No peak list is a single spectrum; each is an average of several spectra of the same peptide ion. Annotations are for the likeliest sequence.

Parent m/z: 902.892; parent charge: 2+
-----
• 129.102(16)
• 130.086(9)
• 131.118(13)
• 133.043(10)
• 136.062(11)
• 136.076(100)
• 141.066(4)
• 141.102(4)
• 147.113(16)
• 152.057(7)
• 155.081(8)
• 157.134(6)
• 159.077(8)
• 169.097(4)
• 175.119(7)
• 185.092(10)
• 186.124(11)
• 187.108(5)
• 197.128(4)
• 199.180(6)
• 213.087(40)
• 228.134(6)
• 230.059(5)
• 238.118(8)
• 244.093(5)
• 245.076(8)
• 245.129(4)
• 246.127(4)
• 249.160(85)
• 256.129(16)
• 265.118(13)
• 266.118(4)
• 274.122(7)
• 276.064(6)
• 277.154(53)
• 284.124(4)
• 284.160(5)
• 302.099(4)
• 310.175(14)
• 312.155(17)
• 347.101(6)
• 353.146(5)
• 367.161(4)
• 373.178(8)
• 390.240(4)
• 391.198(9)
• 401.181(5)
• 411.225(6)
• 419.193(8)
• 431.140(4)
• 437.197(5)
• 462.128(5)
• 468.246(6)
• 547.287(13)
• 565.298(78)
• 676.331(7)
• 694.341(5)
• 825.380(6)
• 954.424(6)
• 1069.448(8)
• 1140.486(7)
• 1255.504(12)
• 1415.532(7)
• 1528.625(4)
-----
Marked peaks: 147.113: y1 +K | 310.175: y2 +Y | 411.225: y3 +T | 468.246: y4 +G | 565.298: y5 +P | 694.341: y6 +E | 825.380: y7 +M | 954.424: y8 +E | 1069.448: y9 +D | 1140.486: y10 +A | 1255.504: y11 +N[Deamidated] | 1415.532: y12 +C[Carbamidomethyl] | 1528.625: y13 +L | 277.154: b2 +YL | 390.240: b3 +L | 129.102: y1-H2O | 130.086: y1-NH3 | 547.287: y5-H2O | 676.331: y6-H2O | 249.160: a2 | 141.066: int. GT-H2O | 155.081: int. PG | 159.077: int. GT | 238.118: int. PGT-H2O | 245.076: int. DE | 246.127: int. LC[Carbamidomethyl]-CO | 256.129: int. PGT | 265.118: int. TY | 266.118: int. EPG-H2O | 274.122: int. LC[Carbamidomethyl] | 276.064: int. C[Carbamidomethyl]N[Deamidated] | 284.124: int. EPG | 302.099: int. N[Deamidated]AD | 347.101: int. C[Carbamidomethyl]N[Deamidated]A | 419.193: int. PGTY | 431.140: int. N[Deamidated]ADE | 462.128: int. C[Carbamidomethyl]N[Deamidated]AD | 133.043: immonium C(cam) | 136.076: immonium Y
Top hit: YLLC[Carbamidomethyl]N[Deamidated]ADEMEPGTYK 99%
Mods: carbamidomethylation on C4 and deamidation on N5
Elemental formula: C78H117N17O28S2
Calculated monoisotopic mass: 1803.7695 Da
Intensity explained: 74%
Backbone bonds with an ion: 13 of 14

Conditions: The material is from Escherichia coli. Spectra were acquired by HCD fragmentation.